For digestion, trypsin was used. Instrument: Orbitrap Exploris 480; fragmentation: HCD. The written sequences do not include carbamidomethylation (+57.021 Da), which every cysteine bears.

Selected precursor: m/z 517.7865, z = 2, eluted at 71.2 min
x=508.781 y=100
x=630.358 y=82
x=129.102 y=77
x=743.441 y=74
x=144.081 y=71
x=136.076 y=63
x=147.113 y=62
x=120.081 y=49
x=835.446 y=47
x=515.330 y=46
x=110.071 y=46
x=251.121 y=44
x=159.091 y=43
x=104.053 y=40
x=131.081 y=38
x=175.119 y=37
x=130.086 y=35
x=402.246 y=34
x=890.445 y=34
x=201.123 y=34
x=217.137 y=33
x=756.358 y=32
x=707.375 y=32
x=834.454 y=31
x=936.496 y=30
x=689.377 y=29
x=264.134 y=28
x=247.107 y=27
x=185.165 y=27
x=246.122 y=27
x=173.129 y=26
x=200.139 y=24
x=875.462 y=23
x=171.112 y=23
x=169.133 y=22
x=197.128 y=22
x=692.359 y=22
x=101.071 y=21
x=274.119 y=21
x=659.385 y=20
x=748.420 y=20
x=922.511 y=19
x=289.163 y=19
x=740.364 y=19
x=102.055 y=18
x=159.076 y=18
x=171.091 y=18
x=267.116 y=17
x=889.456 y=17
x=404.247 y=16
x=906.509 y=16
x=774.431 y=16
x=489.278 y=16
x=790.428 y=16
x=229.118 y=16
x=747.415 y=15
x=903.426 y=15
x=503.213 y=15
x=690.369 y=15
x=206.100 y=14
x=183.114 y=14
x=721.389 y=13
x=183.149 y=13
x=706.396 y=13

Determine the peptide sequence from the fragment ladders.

Precursor m/z 517.7865, charge 2+, neutral mass 1033.558 Da.

y-ion series, C-terminus onward, starting at 19.018 (water plus a proton):
y1 175.119: +156.101 = R
y2 289.163: +114.044 = N
y3 402.246: +113.083 = L/I
y4 515.330: +113.084 = L/I
y5 630.358: +115.028 = D
y6 743.441: +113.083 = L/I
y7 906.509: +163.068 = Y
From the last y ion to the whole peptide (MH+): 128.06 = Q

Matched peptide: QYLDLLNR. Calculated mass: 1033.556 Da. Telling L from I takes more than these masses.

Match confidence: firm
Peak assignments:
101.071  a1
136.076  Y immonium
175.119  y1
264.134  a2
274.119  b2-H2O
289.163  y2
402.246  y3
503.213  b4-NH3
508.781  parent-H2O++
515.330  y4
630.358  y5
743.441  y6
906.509  y7